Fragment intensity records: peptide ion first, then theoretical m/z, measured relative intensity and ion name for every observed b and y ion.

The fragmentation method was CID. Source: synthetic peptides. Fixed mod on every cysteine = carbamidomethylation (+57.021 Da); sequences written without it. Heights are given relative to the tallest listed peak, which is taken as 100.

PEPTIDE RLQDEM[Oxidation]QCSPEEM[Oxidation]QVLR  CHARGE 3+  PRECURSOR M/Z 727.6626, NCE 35
270.192 = 2 "b2"
288.203 = 22 "y2"
331.686 = 2 "y5(2+)"
387.271 = 6 "y3"
395.182 = 5 "b6(2+)"
396.208 = 2 "y6(2+)"
398.251 = 10 "b3"
459.211 = 12 "b7(2+)"
509.255 = 100 "y8(2+)"
513.278 = 6 "b4"
515.330 = 12 "y4"
539.226 = 13 "b8(2+)"
552.771 = 16 "y9(2+)"
582.742 = 72 "b9(2+)"
631.269 = 5 "b10(2+)"
632.787 = 14 "y10(2+)"
642.321 = 13 "b5"
662.365 = 12 "y5"
695.790 = 13 "b11(2+)"
696.816 = 15 "y11(2+)"
760.311 = 14 "b12(2+)"
770.334 = 6 "y12(2+)"
789.356 = 13 "b6"
791.408 = 16 "y6"
833.829 = 9 "b13(2+)"
834.855 = 6 "y13(2+)"
892.368 = 9 "y14(2+)"
897.858 = 12 "b14(2+)"
917.415 = 18 "b7"
920.451 = 7 "y7"
947.392 = 69 "b15(2+)"
956.398 = 2 "y15(2+)"
1003.934 = 54 "b16(2+)"
1017.503 = 95 "y8"
1077.445 = 17 "b8"
1104.535 = 31 "y9"
1164.477 = 48 "b9"
1264.566 = 6 "y10"
1390.573 = 1 "b11"

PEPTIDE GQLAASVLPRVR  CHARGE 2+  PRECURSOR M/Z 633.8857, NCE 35
186.087 = 19 "b2"
274.187 = 12 "y2"
299.171 = 37 "b3"
370.208 = 23 "b4"
413.767 = 24 "y7(2+)"
430.288 = 4 "y3"
441.246 = 11 "b5"
449.285 = 23 "y8(2+)"
484.804 = 53 "y9(2+)"
497.296 = 3 "b10(2+)"
527.341 = 100 "y4"
528.278 = 26 "b6"
541.346 = 52 "y10(2+)"
546.830 = 3 "b11(2+)"
605.375 = 19 "y11(2+)"
627.346 = 7 "b7"
640.425 = 26 "y5"
739.494 = 37 "y6"
740.430 = 13 "b8"
826.526 = 64 "y7"
837.483 = 10 "b9"
897.563 = 57 "y8"
968.600 = 38 "y9"
993.584 = 19 "b10"
1081.684 = 11 "y10"
1092.652 = 66 "b11"

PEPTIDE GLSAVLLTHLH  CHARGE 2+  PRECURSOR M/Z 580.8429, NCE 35
171.113 = 1 "b2"
258.145 = 3 "b3"
269.161 = 5 "y2"
310.679 = 8 "y5(2+)"
329.182 = 3 "b4"
367.221 = 3 "y6(2+)"
406.220 = 13 "y3"
416.756 = 3 "y7(2+)"
428.250 = 11 "b5"
452.274 = 8 "y8(2+)"
495.790 = 24 "y9(2+)"
503.308 = 10 "b10(2+)"
507.267 = 37 "y4"
541.334 = 11 "b6"
552.332 = 100 "y10(2+)"
620.352 = 27 "y5"
654.419 = 9 "b7"
733.436 = 46 "y6"
755.466 = 8 "b8"
832.504 = 17 "y7"
892.525 = 4 "b9"
903.541 = 4 "y8"
990.573 = 8 "y9"
1005.609 = 18 "b10"

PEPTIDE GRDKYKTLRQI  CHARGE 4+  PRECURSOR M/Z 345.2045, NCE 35
132.102 = 2 "y1"
214.130 = 6 "b2"
250.142 = 2 "b6(3+)"
265.176 = 4 "y4(2+)"
283.824 = 6 "b7(3+)"
307.855 = 4 "y7(3+)"
310.661 = 4 "b5(2+)"
315.700 = 10 "y5(2+)"
321.519 = 4 "b8(3+)"
329.157 = 100 "b3"
373.552 = 10 "b9(3+)"
374.709 = 48 "b6(2+)"
379.748 = 14 "y6(2+)"
416.262 = 86 "y3"
457.252 = 6 "b4"
461.279 = 14 "y7(2+)"
481.775 = 2 "b8(2+)"
529.346 = 10 "y4"
559.825 = 4 "b9(2+)"
630.393 = 2 "y5"

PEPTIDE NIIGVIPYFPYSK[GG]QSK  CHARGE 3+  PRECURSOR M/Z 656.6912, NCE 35
228.134 = 9 "b2"
302.674 = 1 "y4(2+)"
341.218 = 16 "b3"
398.240 = 5 "b4"
427.722 = 2 "y6(2+)"
476.248 = 5 "y7(2+)"
497.308 = 4 "b5"
549.783 = 3 "y8(2+)"
604.341 = 4 "y4"
610.392 = 6 "b6"
631.314 = 12 "y9(2+)"
679.841 = 28 "y10(2+)"
691.373 = 3 "y5"
736.383 = 17 "y11(2+)"
785.917 = 16 "y12(2+)"
803.935 = 3 "b13(2+)"
814.428 = 100 "y13(2+)"
854.437 = 7 "y6"
867.964 = 1 "b14(2+)"
870.508 = 46 "b8"
911.480 = 4 "b15(2+)"
927.512 = 2 "y15(2+)"
951.489 = 3 "y7"
1017.577 = 1 "b9"
1098.558 = 1 "y8"
1358.674 = 1 "y10"

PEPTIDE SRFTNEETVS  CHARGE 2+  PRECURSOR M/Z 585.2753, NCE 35
205.118 = 3 "y2"
483.220 = 9 "b8(2+)"
492.257 = 3 "b4"
532.754 = 100 "b9(2+)"
564.251 = 2 "y5"
735.342 = 3 "b6"
864.385 = 6 "b7"
965.432 = 14 "b8"

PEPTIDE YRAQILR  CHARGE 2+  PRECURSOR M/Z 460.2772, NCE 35
175.119 = 45 "y1"
260.137 = 4 "b4(2+)"
288.203 = 10 "y2"
316.679 = 1 "b5(2+)"
320.172 = 20 "b2"
373.221 = 1 "b6(2+)"
378.746 = 15 "y6(2+)"
391.209 = 5 "b3"
401.287 = 11 "y3"
519.267 = 18 "b4"
529.346 = 16 "y4"
600.383 = 100 "y5"
632.352 = 45 "b5"
745.436 = 71 "b6"

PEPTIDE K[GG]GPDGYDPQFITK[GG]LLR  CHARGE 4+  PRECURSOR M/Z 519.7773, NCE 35
175.119 = 1 "y1"
288.203 = 4 "y2"
300.167 = 3 "b2"
322.216 = 3 "y4(2+)"
366.669 = 18 "b6(2+)"
372.740 = 7 "y5(2+)"
401.287 = 8 "y3"
410.584 = 67 "y9(3+)"
424.183 = 41 "b7(2+)"
429.282 = 2 "y6(2+)"
448.926 = 27 "y10(3+)"
472.709 = 1 "b8(2+)"
502.816 = 9 "y7(2+)"
512.246 = 5 "b4"
566.846 = 2 "y8(2+)"
569.268 = 5 "b5"
592.981 = 5 "y14(3+)"
596.969 = 2 "b14(3+)"
610.273 = 2 "b10(2+)"
615.372 = 100 "y9(2+)"
634.663 = 1 "b15(3+)"
643.425 = 1 "y4"
666.815 = 3 "b11(2+)"
672.885 = 51 "y10(2+)"
717.338 = 1 "b12(2+)"
732.331 = 6 "b6"
744.473 = 1 "y5"
754.417 = 3 "y11(2+)"
782.928 = 3 "y12(2+)"
840.441 = 2 "y13(2+)"
847.358 = 8 "b7"

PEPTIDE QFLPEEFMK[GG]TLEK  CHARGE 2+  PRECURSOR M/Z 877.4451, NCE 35
276.134 = 4 "b2"
389.218 = 14 "b3"
490.287 = 9 "y4"
683.340 = 100 "y10(2+)"
732.425 = 9 "y5"
739.882 = 24 "y11(2+)"
744.356 = 2 "b6"
804.392 = 2 "b12(2+)"
813.416 = 3 "y12(2+)"
863.466 = 8 "y6"
1010.534 = 10 "y7"
1139.577 = 5 "y8"
1264.603 = 2 "b9"
1268.619 = 1 "y9"
1365.672 = 35 "y10"
1478.756 = 4 "y11"
1607.777 = 1 "b12"

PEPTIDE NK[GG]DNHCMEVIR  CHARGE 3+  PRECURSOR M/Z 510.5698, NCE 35
175.119 = 4 "y1"
258.661 = 1 "y4(2+)"
288.203 = 5 "y2"
293.633 = 1 "b4(2+)"
324.181 = 6 "y5(2+)"
357.188 = 17 "b2"
362.162 = 6 "b5(2+)"
387.271 = 12 "y3"
404.196 = 13 "y6(2+)"
442.177 = 10 "b6(2+)"
472.215 = 100 "b3"
516.314 = 11 "y4"
529.747 = 39 "y8(2+)"
572.219 = 5 "b8(2+)"
586.258 = 4 "b4"
587.261 = 65 "y9(2+)"
621.753 = 4 "b9(2+)"
647.354 = 14 "y5"
678.295 = 6 "b10(2+)"
708.330 = 40 "y10(2+)"
723.317 = 5 "b5"
807.385 = 10 "y6"

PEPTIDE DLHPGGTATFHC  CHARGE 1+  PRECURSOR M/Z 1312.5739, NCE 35
463.230 = 1 "b4"
564.224 = 2 "y4"
635.261 = 2 "y5"
678.321 = 2 "b7"
736.308 = 2 "y6"
749.358 = 4 "b8"
793.330 = 7 "y7"
850.405 = 15 "b9"
947.404 = 100 "y9"
997.474 = 13 "b10"
1084.463 = 10 "y10"
1134.533 = 32 "b11"
1197.547 = 32 "y11"

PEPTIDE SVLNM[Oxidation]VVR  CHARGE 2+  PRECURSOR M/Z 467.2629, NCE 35
175.119 = 23 "y1"
187.108 = 24 "b2"
274.187 = 11 "y2"
300.192 = 10 "b3"
317.671 = 2 "y5(2+)"
373.256 = 9 "y3"
374.213 = 100 "y6(2+)"
414.235 = 4 "b4"
423.747 = 5 "y7(2+)"
520.291 = 7 "y4"
561.270 = 3 "b5"
634.334 = 40 "y5"
660.339 = 5 "b6"
747.418 = 69 "y6"
759.407 = 10 "b7"

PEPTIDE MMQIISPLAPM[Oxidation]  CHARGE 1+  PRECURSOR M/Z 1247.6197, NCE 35
544.280 = 4 "y5"
631.312 = 3 "y6"
744.396 = 1 "y7"
801.400 = 3 "b7"
857.480 = 4 "y8"
914.484 = 4 "b8"
985.539 = 100 "y9"
1082.574 = 3 "b10"

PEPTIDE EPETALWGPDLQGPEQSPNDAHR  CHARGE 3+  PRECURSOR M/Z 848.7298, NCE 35
355.172 = 1 "y6(2+)"
383.215 = 3 "y3"
398.688 = 2 "y7(2+)"
575.765 = 2 "y10(2+)"
604.276 = 10 "y11(2+)"
641.314 = 2 "b6"
668.305 = 2 "y12(2+)"
709.338 = 4 "y6"
724.847 = 8 "y13(2+)"
782.361 = 3 "y14(2+)"
796.370 = 5 "y7"
827.393 = 7 "b7"
830.887 = 33 "y15(2+)"
859.398 = 63 "y16(2+)"
884.415 = 1 "b8"
924.428 = 2 "y8"
952.438 = 100 "y17(2+)"
1008.980 = 45 "y18(2+)"
1044.498 = 12 "y19(2+)"
1095.022 = 5 "y20(2+)"
1096.495 = 2 "b10"
1150.524 = 3 "y10"
1159.543 = 2 "y21(2+)"
1207.545 = 7 "y11"
1208.070 = 5 "y22(2+)"
1209.579 = 2 "b11"
1335.604 = 1 "y12"